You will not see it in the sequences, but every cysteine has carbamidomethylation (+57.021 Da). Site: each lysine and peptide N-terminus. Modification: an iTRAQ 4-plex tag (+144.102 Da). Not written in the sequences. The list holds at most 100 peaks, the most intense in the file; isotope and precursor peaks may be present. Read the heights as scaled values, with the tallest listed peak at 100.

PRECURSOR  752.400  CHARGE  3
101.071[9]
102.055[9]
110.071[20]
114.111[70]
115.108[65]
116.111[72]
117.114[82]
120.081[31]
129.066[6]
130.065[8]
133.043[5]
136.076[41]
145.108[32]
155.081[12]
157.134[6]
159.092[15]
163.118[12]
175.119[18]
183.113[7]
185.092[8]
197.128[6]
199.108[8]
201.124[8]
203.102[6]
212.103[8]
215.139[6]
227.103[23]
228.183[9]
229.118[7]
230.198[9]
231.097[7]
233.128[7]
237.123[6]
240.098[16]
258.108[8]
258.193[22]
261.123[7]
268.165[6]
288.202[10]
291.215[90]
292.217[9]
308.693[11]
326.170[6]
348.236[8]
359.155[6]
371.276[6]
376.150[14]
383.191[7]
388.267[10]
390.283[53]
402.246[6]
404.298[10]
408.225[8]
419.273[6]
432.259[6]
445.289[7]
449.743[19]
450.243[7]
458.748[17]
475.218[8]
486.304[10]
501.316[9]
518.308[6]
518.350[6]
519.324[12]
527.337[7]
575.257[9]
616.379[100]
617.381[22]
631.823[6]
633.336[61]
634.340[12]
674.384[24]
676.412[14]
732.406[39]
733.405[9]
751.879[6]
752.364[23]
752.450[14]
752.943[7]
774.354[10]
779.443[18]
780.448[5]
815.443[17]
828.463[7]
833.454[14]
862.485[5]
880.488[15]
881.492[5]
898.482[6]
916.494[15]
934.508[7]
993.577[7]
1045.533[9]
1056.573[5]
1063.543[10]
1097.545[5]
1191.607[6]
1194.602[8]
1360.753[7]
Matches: {"LPYDVTTEQALTYPEVK": "probable"}
Cleavages seen: 15 of 16
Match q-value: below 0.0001
Source protein: Ras GTPase-activating-like protein IQGAP2 (Iqgap2, Q3UQ44)
Organism: Mus musculus
Neutral mass: 2254.178 Da
What each peak is: imm Q = 101.07, imm E = 102.06, tag reporter = 114.11, tag reporter = 115.11, tag reporter = 116.11, tag reporter = 117.11, imm Y = 136.08, cleaved tag = 145.11, int VT-H2O = 183.11, int TT-H2O = 185.09, int LT-H2O = 197.13, int PE-CO = 199.11, int VT = 201.12, int TT = 203.10, int LT = 215.14, int PE = 227.10, int EV = 229.12, a1 = 230.20, int TE = 231.10, int PY-CO = 233.13, int EQ-H2O = 240.10, int EQ = 258.11, b1 = 258.19, int PY = 261.12, y1 = 291.22, y1 iso1 = 292.22, y4^2+ = 308.69, int PEV = 326.17, int TEQ = 359.16, int PYD = 376.15, y2 = 390.28, int PYDV = 475.22, y3-H2O = 501.32, b3 = 518.31, y3 = 519.32, y4 = 616.38, y4 iso1 = 617.38, b4 = 633.34, b4 iso1 = 634.34, b5 = 732.41, b5 iso1 = 733.41, y5 = 779.44, y5 iso1 = 780.45, b6-H2O = 815.44, b6 = 833.45, y6-H2O = 862.49, y6 = 880.49, y6 iso1 = 881.49, b7-H2O = 916.49, b7 = 934.51, y7 = 993.58, b8-H2O = 1045.53, b8 = 1063.54, b9 = 1191.61

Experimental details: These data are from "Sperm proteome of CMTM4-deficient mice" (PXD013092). The analysed material came from Mus musculus. Experimental condition: material: sperm; itraq mix: Cmtm4 knockout and wild type. Proteolysis was carried out with trypsin. The instrument was Q Exactive.